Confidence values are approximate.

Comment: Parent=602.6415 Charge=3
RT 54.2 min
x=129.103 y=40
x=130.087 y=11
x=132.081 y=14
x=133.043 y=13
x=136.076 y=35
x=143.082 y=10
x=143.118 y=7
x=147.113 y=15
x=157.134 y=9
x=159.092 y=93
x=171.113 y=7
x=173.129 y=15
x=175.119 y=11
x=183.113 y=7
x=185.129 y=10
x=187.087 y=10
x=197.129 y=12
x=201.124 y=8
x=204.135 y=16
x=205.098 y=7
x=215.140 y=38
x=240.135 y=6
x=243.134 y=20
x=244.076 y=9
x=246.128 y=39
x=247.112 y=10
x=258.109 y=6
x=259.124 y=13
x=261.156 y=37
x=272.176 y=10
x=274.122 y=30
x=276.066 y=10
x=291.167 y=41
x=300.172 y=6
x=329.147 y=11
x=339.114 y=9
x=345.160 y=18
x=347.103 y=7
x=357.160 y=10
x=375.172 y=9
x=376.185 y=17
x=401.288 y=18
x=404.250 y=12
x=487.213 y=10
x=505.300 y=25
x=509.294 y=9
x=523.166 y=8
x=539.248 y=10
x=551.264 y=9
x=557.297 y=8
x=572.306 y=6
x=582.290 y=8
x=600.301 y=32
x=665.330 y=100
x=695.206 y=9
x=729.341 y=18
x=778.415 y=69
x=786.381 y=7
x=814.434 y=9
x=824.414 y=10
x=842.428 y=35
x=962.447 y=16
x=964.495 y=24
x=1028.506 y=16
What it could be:
* LEKGEDGLWLC(cam)TLSGK, 99%
Formula: C79H128N20O26S
Monoisotopic mass: 1804.9029 Da
Mass error: -0.1 ppm
Matched intensity: 65%
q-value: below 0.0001
Order not fixed by the main ion series: L1-E2, K3-E5, D6-G7
Ions assigned: 147.113 y1 | 204.135 y2 | 291.167 y3 | 404.250 y4 | 505.300 y5 | 665.330 y6 | 778.415 y7 | 964.495 y8 | 243.134 b2 | 557.297 b5 | 729.341 b7 | 842.428 b8 | 1028.506 b9 | 129.103 y1-H2O | 130.087 y1-NH3 | 824.414 b8-H2O | 215.140 a2 | 814.434 a8 | 143.118 int GL-CO | 171.113 int GL | 173.129 int LS-CO | 183.113 int LS-H2O | 201.124 int LS | 246.128 int LC(cam)-CO | 272.176 int LW-CO | 274.122 int LC(cam) | 300.172 int LW | 357.160 int LC(cam)T-H2O | 375.172 int LC(cam)T | 133.043 C(cam) immonium | 159.092 W immonium

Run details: Conditions of this sample: organism: Treponema phagedenis; material: cell pellet. Proteolysis: trypsin. Data acquired on Q Exactive.